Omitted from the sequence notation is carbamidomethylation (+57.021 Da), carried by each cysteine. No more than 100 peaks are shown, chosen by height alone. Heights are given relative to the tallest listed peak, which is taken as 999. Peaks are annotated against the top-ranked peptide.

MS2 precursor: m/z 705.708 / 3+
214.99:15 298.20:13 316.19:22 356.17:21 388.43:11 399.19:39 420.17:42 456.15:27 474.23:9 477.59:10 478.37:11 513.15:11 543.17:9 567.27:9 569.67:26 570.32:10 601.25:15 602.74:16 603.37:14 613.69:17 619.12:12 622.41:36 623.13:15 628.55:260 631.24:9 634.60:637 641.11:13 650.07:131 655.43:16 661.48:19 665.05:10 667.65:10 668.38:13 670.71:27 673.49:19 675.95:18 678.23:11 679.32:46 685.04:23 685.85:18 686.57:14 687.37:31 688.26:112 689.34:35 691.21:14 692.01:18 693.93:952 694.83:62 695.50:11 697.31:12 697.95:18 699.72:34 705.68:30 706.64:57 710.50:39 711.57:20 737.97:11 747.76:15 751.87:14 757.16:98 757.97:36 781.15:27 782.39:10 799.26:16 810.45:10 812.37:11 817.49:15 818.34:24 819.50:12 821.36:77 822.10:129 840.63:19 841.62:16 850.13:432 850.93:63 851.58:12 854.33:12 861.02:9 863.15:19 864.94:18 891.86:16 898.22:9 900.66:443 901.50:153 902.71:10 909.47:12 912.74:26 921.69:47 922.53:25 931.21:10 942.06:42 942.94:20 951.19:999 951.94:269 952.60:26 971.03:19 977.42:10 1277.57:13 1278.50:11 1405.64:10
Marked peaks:
710.50	y6
650.07	y11^2
757.16	y13^2
850.13	y15^2
900.66	y16^2
951.19	y17^2
634.60	y17^3
316.19	b3
921.69	b17^2
942.06	y17-18^2
628.55	y17-18^3
399.19	b4-18
456.15	b5-18
699.72	precursor-18^3
711.57	y6 iso1
Proposed sequence: DVTTGETLCNADKPIILVR
Reliability: 99%
PTMs: only the fixed ones | Formula: C90H155N25O31S | Theoretical neutral mass: 2114.1042 Da | Intensity explained: 51% | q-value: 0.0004 | Residues whose order the peaks leave open: D1-V2, G5-E6, T7-L8, C9-K13, P14-L17, V18-R19

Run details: Peptides were produced with trypsin as the protease. Tandem mass spectra were obtained on LTQ Orbitrap Velos by means of CID fragmentation. Fragments were measured at unit resolution, so match them within 0.5 m/z.